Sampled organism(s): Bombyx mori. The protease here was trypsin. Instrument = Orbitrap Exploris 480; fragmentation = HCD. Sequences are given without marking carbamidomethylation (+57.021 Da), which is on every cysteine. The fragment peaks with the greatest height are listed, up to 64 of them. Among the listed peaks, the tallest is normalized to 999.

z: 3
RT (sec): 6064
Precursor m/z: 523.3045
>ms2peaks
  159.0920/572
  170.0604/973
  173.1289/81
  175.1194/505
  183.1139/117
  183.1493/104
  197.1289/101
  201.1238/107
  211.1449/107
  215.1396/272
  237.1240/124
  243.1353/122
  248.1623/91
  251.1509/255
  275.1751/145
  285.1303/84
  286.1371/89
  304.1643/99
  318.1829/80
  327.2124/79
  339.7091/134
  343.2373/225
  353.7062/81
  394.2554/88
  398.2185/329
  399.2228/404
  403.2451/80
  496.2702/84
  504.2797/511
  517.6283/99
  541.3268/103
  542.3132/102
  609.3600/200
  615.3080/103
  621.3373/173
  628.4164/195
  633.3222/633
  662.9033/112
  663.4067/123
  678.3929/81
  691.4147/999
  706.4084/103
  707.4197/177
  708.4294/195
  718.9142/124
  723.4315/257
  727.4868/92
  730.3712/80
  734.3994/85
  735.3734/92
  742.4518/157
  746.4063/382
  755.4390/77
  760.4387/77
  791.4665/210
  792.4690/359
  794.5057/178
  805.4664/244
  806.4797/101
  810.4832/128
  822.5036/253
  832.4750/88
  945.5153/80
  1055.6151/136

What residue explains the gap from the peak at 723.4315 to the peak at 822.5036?
A difference of 99.0721 is observed; it matches valine (V), residue mass 99.0684.

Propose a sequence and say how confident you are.
WGLRPLVLESLER
Conf.: 0.99
Alternatives: nothing close

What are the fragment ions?
175.12 is y1, 304.16 is y2, 504.28 is y4, 633.32 is y5, 746.41 is y6, 1055.62 is y9, 662.90 is y11++, 691.41 is y12++, 723.43 is b6, 822.50 is b7, 615.31 is y5-H2O, 496.27 is b4-NH3, 706.41 is b6-NH3, 353.71 is b6-NH3++, 403.25 is b7-NH3++, 794.51 is a7, 517.63 is prec-NH3+++, 173.13 is internal SL-CO, 183.11 is internal SL-H2O, 183.15 is internal PL-CO, 201.12 is internal SL, 211.14 is internal PL, 215.14 is internal LE-CO, 243.14 is internal LE, 327.21 is internal GLR, 159.09 is immonium W, 663.41 is y11++ isotope

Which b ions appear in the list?
b6 and b7.

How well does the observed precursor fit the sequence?
The calculated m/z comes out at 523.3033, for an error of +2.2 ppm.

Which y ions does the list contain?
y1, y2, y4, y5, y6, y9, y11 and y12.